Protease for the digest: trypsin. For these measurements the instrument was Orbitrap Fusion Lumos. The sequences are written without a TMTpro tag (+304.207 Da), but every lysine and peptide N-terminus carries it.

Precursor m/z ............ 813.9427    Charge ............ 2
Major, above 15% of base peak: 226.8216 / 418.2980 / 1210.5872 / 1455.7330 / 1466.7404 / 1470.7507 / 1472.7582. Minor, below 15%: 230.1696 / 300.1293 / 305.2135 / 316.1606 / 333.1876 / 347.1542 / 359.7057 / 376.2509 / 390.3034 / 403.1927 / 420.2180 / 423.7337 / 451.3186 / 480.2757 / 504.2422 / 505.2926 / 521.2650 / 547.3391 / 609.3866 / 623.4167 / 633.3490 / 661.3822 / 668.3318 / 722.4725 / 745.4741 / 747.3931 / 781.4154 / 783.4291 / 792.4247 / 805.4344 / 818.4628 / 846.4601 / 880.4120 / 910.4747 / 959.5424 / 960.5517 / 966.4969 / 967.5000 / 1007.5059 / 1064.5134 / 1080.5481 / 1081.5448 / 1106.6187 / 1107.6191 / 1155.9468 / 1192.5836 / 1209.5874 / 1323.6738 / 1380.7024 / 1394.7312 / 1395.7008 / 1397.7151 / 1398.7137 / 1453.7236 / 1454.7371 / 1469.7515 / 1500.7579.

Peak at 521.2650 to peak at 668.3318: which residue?
Subtraction gives 147.0668, which matches the residue mass of phenylalanine (F) (147.0684).

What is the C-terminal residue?
Arginine, R.

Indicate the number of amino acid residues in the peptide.
A total of 12 residues.

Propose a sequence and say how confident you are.
IENGQLFTSGTR
P(correct): 0.99

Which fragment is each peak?
418.2980 -> b1; 305.2135 -> tag ion; 805.4344 -> p-NH3^2; 846.4601 -> b5; 1209.5874 -> y11; 390.3034 -> a1; 547.3391 -> b2; 1080.5481 -> y10; 960.5517 -> b6+i; 959.5424 -> b6; 668.3318 -> y6; 420.2180 -> y4; 521.2650 -> y5; 966.4969 -> y9; 403.1927 -> y4-NH3; 316.1606 -> y3-NH3; 661.3822 -> b3; 504.2422 -> y5-NH3; 818.4628 -> a5; 333.1876 -> y3; 781.4154 -> y7; 1106.6187 -> b7

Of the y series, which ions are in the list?
y3, y4, y5, y6, y7, y9, y10 and y11.

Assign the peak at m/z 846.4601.
That peak, m/z 846.4601, is b5: the first 5 residues (IENGQ), charge 1+.

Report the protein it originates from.
DUF4382 domain-containing protein (Bd2301, Q6MKT2), residues 173 to 184.